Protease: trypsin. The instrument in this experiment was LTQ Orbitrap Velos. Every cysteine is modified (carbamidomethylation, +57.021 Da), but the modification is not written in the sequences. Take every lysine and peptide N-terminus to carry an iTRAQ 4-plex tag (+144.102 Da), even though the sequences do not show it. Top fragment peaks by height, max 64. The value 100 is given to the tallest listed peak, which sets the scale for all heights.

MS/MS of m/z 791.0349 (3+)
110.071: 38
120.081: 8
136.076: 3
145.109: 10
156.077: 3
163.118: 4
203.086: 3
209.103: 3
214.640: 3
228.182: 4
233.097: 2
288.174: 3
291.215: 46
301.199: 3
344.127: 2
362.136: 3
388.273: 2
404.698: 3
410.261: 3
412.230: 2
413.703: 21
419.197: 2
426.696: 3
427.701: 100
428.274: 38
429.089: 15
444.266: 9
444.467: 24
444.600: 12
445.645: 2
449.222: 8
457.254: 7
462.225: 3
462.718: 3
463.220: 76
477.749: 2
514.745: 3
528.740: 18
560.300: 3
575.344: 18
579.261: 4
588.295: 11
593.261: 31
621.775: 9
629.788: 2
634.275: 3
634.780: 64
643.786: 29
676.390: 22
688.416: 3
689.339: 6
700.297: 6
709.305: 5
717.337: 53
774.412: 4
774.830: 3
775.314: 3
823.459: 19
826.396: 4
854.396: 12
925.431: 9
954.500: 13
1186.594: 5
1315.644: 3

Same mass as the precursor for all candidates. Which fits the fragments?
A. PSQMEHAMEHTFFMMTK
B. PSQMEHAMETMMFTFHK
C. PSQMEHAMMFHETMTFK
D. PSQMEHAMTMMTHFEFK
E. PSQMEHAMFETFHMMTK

Answer: B

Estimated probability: 99%
Annotated peaks: 291.215 = y1 | 428.274 = y2 | 214.640 = y2^2+ | 575.344 = y3 | 288.174 = y3^2+ | 676.390 = y4 | 823.459 = y5 | 412.230 = y5^2+ | 954.500 = y6 | 477.749 = y6^2+ | 1186.594 = y8 | 457.254 = b3 | 588.295 = b4 | 717.337 = b5 | 854.396 = b6 | 427.701 = b6^2+ | 925.431 = b7 | 463.220 = b7^2+ | 528.740 = b8^2+ | 593.261 = b9^2+ | 643.786 = b10^2+ | 709.305 = b11^2+ | 774.830 = b12^2+ | 410.261 = y2-H2O | 634.780 = b10-H2O^2+ | 301.199 = a2 | 560.300 = a4 | 689.339 = a5 | 826.396 = a6 | 203.086 = AM internal | 209.103 = HA internal | 233.097 = TM internal | 344.127 = MET-H2O internal | 362.136 = MET internal | 110.071 = Imm-H | 120.081 = Imm-F | 145.109 = whole tag